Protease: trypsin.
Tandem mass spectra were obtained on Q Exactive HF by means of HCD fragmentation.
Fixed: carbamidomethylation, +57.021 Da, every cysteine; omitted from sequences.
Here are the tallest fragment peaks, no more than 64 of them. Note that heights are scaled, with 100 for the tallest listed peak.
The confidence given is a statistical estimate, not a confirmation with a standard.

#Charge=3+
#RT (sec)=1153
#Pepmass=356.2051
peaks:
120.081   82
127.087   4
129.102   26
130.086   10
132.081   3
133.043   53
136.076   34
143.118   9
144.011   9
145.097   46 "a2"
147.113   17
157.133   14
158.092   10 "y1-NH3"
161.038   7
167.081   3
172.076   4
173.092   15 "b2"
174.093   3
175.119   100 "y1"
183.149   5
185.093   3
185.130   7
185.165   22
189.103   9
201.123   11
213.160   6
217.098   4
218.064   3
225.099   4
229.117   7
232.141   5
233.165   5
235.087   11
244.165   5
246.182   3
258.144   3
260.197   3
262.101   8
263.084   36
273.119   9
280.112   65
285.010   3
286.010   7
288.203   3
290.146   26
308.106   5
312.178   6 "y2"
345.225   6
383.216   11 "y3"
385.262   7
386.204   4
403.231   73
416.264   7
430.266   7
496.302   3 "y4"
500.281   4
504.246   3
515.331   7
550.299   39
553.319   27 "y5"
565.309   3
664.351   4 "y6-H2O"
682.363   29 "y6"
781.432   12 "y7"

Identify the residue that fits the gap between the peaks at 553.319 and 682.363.
Between the peaks lies a gap of 129.044, matching glutamate (E), for which the residue mass is 129.043.

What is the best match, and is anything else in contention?
TAIVEGLAHR
Estimated confidence: 99%

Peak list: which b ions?
b2.

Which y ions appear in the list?
y1, y2, y3, y4, y5, y6 and y7.

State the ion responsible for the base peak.
m/z 175.119 is due to y1, that is, the last residue (R), charge 1+.